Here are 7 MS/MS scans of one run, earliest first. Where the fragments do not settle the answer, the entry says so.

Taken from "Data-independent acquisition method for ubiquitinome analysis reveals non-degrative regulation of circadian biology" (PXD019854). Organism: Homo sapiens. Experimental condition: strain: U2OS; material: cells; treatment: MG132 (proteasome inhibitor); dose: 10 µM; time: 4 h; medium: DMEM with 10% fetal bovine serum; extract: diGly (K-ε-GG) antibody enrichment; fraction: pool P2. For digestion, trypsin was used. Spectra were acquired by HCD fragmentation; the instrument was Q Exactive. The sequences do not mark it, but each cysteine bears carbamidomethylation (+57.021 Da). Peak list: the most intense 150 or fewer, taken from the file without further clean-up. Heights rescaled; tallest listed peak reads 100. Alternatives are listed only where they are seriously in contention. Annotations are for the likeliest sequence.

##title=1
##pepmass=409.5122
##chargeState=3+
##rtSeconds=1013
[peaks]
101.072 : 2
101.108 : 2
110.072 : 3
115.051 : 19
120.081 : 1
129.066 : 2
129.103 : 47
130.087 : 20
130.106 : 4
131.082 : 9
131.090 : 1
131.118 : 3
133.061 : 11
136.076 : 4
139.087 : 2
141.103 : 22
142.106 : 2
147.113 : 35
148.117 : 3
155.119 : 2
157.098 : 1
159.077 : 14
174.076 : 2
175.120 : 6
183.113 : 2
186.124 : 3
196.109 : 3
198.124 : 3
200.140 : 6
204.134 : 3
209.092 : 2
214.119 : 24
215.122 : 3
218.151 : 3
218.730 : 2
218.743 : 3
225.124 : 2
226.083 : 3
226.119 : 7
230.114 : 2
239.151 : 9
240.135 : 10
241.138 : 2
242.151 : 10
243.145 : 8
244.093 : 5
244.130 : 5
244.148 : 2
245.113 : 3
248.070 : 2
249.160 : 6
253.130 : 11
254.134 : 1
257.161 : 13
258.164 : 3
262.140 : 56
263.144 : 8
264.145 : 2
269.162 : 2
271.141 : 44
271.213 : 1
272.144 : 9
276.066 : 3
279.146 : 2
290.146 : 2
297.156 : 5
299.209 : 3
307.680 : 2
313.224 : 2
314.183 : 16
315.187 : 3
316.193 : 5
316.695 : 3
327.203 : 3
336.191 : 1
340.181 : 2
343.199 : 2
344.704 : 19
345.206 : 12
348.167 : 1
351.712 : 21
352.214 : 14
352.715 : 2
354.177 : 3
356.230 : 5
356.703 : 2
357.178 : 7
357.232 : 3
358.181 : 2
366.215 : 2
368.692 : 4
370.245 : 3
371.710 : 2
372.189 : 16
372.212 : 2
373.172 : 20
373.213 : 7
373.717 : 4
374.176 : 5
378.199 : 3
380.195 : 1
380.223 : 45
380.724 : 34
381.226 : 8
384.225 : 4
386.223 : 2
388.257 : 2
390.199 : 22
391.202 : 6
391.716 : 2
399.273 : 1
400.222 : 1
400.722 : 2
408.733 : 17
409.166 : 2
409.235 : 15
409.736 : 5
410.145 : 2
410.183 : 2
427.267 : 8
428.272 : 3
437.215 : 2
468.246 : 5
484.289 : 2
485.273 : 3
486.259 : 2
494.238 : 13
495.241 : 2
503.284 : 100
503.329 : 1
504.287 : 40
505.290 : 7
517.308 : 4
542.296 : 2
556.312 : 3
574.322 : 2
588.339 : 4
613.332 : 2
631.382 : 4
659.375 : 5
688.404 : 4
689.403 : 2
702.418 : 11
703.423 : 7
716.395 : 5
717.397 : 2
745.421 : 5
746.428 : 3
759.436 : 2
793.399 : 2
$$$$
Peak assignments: 175.120 (y1); 290.146 (y2); 437.215 (y3); 494.238 (y4); 368.692 (y5(2+)); 793.399 (y6); 276.066 (b2); 248.070 (a2); 120.081 (F immonium); 495.241 (y4 13C)
Leading candidate: DCSAGK[GG]GFDR
Match confidence: 70%
Runners-up: -

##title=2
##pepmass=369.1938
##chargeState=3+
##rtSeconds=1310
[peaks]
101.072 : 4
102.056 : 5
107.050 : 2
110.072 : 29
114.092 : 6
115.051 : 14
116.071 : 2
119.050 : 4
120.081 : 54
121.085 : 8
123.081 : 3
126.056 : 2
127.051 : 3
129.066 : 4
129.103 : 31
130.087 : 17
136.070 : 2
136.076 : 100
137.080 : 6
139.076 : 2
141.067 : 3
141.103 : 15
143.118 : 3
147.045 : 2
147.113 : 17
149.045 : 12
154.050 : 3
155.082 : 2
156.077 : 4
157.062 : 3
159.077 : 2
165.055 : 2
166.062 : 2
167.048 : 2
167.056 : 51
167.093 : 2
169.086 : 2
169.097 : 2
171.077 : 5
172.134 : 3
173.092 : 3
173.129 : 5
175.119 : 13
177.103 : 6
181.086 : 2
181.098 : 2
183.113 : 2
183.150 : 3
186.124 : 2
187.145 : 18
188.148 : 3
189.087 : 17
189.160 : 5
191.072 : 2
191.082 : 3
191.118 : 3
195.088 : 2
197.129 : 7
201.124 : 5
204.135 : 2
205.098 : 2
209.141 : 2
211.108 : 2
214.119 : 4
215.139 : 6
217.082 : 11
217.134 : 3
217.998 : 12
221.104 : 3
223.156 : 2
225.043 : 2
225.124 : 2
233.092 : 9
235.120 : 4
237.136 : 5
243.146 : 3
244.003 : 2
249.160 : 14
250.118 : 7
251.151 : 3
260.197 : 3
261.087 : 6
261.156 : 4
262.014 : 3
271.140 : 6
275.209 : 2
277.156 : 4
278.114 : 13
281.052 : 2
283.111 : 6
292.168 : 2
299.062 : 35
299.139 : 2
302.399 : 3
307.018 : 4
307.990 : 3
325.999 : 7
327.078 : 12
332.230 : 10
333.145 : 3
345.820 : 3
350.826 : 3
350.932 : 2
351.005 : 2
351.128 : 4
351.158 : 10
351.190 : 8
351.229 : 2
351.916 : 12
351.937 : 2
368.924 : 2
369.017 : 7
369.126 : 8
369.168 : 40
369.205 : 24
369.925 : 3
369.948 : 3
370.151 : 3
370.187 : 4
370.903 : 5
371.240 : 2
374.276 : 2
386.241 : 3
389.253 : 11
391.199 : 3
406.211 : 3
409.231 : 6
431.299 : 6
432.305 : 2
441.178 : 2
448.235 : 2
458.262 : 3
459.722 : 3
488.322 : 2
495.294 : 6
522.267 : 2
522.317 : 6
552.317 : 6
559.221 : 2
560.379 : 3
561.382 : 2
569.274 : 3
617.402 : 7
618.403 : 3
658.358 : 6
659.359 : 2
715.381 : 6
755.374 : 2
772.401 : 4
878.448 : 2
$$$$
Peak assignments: 147.113 (y1); 389.253 (y2); 552.317 (y3); 715.381 (y4); 277.156 (b2); 391.199 (b3); 129.103 (y1-H2O); 130.087 (y1-NH3); 371.240 (y2-H2O); 249.160 (a2); 441.178 (int(YNY)); 569.274 (int(YYK[GG])); 136.076 (Y immonium); 137.080 (Y immonium 13C)
Leading candidate: IYNYYK[GG]K
Match confidence: 60%
Runners-up: -

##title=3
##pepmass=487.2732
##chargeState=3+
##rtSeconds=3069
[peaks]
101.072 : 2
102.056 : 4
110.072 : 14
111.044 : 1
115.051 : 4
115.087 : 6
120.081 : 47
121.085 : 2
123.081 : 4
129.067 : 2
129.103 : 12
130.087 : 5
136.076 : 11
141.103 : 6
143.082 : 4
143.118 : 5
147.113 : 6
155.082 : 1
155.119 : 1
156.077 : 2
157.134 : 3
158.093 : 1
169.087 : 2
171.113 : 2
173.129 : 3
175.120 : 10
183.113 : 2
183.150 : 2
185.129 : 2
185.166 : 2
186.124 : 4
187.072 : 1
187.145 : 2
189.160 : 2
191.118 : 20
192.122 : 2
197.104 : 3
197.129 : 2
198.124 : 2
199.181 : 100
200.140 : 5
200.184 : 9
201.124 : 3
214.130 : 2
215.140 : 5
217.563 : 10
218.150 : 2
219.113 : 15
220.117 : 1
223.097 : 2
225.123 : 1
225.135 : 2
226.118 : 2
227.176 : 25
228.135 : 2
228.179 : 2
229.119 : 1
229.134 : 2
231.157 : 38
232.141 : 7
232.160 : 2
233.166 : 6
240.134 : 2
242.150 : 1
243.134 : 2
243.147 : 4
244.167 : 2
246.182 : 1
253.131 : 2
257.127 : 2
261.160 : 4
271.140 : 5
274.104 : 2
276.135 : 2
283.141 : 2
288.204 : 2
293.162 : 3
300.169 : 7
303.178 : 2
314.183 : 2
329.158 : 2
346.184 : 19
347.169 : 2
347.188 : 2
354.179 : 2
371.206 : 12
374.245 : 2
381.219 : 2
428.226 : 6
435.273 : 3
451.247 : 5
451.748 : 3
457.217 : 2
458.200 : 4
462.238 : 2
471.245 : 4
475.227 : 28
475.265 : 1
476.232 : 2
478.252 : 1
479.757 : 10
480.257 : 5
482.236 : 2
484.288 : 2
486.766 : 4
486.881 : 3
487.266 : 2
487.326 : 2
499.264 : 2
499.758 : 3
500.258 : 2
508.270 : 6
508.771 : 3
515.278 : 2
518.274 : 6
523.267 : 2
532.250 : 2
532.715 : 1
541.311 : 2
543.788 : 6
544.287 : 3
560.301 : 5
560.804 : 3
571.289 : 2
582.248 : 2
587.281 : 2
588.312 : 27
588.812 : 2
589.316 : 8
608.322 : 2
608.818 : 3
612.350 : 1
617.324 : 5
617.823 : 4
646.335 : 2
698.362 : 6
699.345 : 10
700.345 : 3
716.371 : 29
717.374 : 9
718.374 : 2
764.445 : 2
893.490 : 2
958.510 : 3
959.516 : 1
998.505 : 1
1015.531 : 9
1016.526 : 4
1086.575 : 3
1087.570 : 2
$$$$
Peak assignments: -
Leading candidate: unassigned

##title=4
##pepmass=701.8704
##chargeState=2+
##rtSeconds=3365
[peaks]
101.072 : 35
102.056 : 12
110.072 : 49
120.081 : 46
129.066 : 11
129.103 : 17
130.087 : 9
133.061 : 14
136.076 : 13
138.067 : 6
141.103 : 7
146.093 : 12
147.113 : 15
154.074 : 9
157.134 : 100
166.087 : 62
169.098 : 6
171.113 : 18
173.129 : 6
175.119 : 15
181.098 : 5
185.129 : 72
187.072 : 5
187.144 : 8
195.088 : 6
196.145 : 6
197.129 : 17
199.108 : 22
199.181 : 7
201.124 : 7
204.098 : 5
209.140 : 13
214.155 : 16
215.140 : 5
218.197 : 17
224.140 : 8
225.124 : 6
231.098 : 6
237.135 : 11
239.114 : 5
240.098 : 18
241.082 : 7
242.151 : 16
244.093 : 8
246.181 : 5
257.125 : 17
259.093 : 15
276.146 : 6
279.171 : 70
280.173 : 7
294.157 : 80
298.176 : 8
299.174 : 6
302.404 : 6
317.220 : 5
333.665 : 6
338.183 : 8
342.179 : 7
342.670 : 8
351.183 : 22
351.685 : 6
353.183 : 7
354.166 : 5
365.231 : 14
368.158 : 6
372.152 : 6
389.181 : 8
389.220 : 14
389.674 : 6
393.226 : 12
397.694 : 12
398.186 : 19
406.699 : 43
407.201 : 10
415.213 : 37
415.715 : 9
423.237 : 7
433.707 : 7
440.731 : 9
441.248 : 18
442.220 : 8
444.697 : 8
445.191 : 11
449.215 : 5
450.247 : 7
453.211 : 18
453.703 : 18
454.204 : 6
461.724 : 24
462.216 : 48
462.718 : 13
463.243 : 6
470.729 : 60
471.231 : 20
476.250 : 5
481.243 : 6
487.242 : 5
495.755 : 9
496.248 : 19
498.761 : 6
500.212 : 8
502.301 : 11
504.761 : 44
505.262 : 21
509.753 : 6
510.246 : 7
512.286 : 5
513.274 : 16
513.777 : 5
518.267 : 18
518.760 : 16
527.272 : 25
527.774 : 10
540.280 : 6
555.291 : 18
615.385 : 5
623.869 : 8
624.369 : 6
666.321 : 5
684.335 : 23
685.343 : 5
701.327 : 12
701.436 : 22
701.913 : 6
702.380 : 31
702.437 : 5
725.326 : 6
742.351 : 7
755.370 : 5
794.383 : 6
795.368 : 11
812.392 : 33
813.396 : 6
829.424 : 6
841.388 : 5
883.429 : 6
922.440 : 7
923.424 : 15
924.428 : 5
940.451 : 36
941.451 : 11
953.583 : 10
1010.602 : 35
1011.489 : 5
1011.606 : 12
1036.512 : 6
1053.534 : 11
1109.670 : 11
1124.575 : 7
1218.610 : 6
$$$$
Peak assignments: -
Leading candidate: no peptide assigned
A peptide near this m/z would explain some peaks: VGHVGPLQIGQAVK, 2+, precursor 701.91. Ions: 147.113 (y1); 246.181 (y2); 294.157 (b3); 317.220 (y3); 393.226 (b4); 450.247 (b5); 502.301 (y5); 615.385 (y6); 953.583 (y9); 1010.602 (y10); 1109.670 (y11)

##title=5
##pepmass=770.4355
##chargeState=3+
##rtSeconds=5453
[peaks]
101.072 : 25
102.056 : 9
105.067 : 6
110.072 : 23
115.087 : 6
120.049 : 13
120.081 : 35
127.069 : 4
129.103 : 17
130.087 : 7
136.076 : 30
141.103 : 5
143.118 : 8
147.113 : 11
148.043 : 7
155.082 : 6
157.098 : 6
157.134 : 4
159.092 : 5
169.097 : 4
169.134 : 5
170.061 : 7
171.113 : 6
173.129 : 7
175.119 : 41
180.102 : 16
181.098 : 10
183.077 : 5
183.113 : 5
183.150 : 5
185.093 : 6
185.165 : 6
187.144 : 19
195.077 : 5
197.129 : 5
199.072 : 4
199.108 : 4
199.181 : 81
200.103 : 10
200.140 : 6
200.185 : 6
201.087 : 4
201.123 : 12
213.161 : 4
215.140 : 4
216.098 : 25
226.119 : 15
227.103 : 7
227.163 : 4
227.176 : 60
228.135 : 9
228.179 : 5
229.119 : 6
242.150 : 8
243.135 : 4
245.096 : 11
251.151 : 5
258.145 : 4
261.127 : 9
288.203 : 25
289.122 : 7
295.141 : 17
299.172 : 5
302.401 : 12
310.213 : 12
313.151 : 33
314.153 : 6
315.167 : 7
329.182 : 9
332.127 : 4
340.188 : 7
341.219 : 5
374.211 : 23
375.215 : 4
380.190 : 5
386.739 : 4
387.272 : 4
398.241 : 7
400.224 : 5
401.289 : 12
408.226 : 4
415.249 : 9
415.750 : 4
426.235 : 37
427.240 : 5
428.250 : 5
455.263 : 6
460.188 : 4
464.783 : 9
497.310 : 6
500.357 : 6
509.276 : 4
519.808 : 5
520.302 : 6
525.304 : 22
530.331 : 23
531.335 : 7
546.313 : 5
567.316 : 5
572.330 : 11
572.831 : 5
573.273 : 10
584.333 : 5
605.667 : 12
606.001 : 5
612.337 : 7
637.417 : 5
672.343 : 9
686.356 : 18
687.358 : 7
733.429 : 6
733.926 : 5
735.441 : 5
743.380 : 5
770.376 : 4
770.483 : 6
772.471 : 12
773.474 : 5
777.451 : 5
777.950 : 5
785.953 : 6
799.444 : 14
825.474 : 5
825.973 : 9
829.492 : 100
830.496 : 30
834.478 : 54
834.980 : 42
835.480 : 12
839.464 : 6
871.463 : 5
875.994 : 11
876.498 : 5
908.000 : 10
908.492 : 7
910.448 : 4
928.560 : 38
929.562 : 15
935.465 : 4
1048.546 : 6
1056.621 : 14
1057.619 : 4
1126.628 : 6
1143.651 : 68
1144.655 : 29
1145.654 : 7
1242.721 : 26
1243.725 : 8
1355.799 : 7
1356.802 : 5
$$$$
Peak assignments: -
Leading candidate: unassigned

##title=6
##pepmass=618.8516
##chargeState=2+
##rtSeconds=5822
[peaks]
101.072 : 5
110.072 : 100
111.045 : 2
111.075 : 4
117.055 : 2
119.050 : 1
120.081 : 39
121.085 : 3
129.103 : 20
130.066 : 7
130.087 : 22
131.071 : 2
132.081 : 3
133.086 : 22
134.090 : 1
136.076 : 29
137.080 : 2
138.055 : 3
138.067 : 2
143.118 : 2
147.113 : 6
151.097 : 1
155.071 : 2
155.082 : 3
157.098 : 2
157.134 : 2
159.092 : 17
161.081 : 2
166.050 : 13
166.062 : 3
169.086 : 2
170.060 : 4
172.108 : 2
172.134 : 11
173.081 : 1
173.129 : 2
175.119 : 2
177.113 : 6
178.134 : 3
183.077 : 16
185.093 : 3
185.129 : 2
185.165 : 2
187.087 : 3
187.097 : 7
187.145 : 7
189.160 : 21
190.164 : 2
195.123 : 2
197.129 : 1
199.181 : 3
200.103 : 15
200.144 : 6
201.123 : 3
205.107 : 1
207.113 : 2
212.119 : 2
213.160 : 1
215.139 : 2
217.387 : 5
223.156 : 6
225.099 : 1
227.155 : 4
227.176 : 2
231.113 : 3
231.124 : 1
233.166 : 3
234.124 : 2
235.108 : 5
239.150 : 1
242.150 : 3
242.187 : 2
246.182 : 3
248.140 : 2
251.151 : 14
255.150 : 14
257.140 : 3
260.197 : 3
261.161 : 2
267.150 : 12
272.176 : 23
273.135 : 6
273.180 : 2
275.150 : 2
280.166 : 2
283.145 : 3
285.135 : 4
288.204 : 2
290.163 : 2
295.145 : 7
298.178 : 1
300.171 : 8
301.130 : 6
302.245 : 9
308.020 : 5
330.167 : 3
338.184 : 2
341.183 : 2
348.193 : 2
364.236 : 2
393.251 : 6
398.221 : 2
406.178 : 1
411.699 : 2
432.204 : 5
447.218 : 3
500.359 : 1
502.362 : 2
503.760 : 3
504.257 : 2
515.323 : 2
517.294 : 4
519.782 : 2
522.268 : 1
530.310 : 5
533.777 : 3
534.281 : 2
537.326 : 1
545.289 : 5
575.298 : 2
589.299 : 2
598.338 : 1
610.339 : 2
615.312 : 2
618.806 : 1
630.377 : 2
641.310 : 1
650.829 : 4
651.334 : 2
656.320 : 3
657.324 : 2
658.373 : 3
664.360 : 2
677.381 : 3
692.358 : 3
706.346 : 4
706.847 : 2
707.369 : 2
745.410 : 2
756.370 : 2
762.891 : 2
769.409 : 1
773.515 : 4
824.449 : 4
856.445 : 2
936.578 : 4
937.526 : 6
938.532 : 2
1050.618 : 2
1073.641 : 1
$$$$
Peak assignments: -
Leading candidate: unknown

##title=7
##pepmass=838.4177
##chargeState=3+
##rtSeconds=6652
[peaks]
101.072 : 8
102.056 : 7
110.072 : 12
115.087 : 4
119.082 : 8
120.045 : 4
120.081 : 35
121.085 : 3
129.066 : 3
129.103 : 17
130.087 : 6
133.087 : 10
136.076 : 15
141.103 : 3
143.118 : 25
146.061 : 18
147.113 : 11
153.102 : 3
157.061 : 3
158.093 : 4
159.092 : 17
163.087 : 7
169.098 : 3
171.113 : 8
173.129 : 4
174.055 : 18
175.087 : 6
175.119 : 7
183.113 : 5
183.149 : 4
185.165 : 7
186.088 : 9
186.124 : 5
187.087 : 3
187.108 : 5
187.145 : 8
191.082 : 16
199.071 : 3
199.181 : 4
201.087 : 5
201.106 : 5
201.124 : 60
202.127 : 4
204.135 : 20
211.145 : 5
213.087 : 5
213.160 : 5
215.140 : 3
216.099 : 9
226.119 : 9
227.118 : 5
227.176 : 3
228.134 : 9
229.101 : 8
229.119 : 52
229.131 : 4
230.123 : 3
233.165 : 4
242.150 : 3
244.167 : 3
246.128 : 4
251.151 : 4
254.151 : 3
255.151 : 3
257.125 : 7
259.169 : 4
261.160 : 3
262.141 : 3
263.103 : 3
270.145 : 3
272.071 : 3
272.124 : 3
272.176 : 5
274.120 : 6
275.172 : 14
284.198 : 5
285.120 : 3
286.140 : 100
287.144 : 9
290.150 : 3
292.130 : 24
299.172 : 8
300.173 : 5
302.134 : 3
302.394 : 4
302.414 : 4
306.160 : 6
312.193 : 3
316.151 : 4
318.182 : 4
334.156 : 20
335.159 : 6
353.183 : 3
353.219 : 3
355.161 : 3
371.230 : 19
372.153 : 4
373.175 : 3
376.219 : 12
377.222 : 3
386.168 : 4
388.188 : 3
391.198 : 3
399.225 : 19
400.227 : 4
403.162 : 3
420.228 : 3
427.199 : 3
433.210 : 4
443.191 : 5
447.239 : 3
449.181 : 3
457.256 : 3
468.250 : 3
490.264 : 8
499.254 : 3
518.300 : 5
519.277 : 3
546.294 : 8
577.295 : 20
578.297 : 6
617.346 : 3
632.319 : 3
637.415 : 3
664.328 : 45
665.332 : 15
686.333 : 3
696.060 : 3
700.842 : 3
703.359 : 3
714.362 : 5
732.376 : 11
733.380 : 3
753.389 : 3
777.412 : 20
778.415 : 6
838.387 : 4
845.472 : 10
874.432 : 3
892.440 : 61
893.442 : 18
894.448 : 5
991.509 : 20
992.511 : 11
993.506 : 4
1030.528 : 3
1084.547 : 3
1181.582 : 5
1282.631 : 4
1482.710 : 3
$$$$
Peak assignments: -
Leading candidate: no confident match